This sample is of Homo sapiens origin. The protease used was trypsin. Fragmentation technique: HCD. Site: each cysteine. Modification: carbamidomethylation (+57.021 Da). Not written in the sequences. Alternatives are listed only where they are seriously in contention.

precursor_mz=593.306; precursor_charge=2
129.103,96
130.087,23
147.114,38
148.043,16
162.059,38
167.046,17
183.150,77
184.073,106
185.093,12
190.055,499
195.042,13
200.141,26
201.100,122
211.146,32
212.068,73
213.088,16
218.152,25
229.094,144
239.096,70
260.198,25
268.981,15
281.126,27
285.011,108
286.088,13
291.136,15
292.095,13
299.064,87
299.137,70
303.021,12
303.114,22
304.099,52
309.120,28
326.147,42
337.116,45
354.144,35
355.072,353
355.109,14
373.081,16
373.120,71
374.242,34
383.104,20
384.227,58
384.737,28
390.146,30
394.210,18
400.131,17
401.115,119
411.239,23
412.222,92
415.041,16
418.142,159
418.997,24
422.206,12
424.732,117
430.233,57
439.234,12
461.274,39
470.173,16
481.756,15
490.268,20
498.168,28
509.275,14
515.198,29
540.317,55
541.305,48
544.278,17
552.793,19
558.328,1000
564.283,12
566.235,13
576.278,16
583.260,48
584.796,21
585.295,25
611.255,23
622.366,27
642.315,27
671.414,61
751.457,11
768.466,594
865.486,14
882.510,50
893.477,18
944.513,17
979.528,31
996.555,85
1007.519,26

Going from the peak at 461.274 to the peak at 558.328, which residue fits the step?
Subtraction gives 97.054, which matches the residue mass of proline (P) (97.053).

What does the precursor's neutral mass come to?
The value is 1184.597 Da, the product of (m/z − 1.00728) and 2.

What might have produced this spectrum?
(+42.01)-M(+15.99)NNPIPSNLK [99%]

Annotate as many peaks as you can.
129.10: y1-H2O, 130.09: y1-NH3, 147.11: y1, 162.06: a1, 183.15: int PI-CO, 185.09: int PS, 190.06: b1, 201.10: int NN-CO, 211.15: int PI, 229.09: int NN, 260.20: y2, 281.13: int PSN-H2O, 286.09: b2-H2O, 299.14: int PSN, 304.10: b2, 326.15: int NNP, 354.14: b3-CH4SO, 374.24: y3, 384.74: y7²⁺, 390.15: a3, 400.13: b3-H2O, 401.12: b3-NH3, 412.22: int IPSN, 418.14: b3, 439.23: int NNPI, 461.27: y4, 490.27: y9-NH3²⁺, 498.17: b4-NH3, 509.28: int PIPSN, 515.20: b4, 540.32: y5-H2O, 541.31: y5-NH3, 558.33: y5, 564.28: b5-CH4SO, 584.80: parent-NH3²⁺, 585.30: parent-NH3²⁺ iso1, 611.26: b5-NH3, 671.41: y6, 768.47: y7, 865.49: y8-NH3, 882.51: y8, 979.53: y9-NH3, 996.56: y9

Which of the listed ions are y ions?
y1, y2, y3, y4, y5, y6, y7, y8 and y9.

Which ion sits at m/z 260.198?
m/z 260.198 is assigned as y2, that is, the last 2 residues (LK), charge 1+.

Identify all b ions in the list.
b1, b2, b3 and b4.

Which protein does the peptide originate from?
SH3 domain-containing YSC84-like protein 1 (SH3YL1, Q96HL8), residues 1 to 10.